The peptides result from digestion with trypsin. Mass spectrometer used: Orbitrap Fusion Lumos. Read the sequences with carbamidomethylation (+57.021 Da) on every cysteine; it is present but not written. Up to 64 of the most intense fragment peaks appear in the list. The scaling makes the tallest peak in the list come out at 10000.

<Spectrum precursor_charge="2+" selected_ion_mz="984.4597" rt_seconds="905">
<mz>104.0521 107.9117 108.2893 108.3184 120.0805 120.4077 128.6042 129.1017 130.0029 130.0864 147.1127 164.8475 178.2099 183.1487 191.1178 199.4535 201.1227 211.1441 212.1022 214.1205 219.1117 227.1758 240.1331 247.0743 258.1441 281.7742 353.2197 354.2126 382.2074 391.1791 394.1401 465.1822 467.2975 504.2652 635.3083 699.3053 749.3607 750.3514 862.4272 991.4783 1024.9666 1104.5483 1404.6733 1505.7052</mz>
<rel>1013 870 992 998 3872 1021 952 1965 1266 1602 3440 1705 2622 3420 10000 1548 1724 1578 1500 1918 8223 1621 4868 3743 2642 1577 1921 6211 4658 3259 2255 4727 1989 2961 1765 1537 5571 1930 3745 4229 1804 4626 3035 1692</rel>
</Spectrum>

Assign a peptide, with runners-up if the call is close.
AFMDVNGEIEINMLDEK
Estimated confidence: 99%

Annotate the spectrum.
{"y1": 147.1127, "y3": 391.1791, "y4": 504.2652, "y5": 635.3083, "y6": 749.3607, "y7": 862.4272, "y8": 991.4783, "y9": 1104.5483, "y12": 1404.6733, "b2": 219.1117, "b4": 465.1822, "y1-H2O": 129.1017, "y1-NH3": 130.0864, "y2-H2O": 258.1441, "a2": 191.1178, "int VN": 214.1205, "int MD": 247.0743, "int FMD": 394.1401, "imm. M": 104.0521, "imm. F": 120.0805}

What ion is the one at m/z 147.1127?
Peak at m/z 147.1127, assigned y1: the last residue (K), charge 1+.